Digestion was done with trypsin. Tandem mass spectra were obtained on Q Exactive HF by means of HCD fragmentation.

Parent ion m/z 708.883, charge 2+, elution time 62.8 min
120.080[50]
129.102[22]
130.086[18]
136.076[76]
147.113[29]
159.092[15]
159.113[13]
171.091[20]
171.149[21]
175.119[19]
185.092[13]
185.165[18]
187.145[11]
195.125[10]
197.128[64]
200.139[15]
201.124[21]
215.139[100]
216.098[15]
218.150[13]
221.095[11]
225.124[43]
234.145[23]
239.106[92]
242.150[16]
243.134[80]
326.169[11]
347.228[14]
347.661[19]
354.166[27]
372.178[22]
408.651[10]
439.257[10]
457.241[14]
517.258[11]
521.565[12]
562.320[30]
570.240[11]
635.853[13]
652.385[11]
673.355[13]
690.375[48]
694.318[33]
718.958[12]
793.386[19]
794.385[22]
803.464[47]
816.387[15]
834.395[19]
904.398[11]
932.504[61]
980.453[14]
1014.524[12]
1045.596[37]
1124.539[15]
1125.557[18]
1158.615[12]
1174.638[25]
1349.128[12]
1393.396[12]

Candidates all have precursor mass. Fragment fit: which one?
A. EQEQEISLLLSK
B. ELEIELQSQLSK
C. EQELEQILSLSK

Answer: B, ELEIELQSQLSK.

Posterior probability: 99%
What each peak is: 215.14 a2; 243.13 b2; 932.50 y8; 690.38 y6; 803.46 y7; 225.12 b2-H2O; 1045.60 y9; 562.32 y5; 147.11 y1; 354.17 b3-H2O; 1174.64 y10; 234.15 y2; 129.10 y1-H2O; 372.18 b3; 201.12 internal LS; 130.09 y1-NH3; 242.15 internal LQ; 216.10 internal QS; 457.24 internal LQSQ; 347.23 y3; 673.36 y6-NH3; 635.85 y11-NH3^2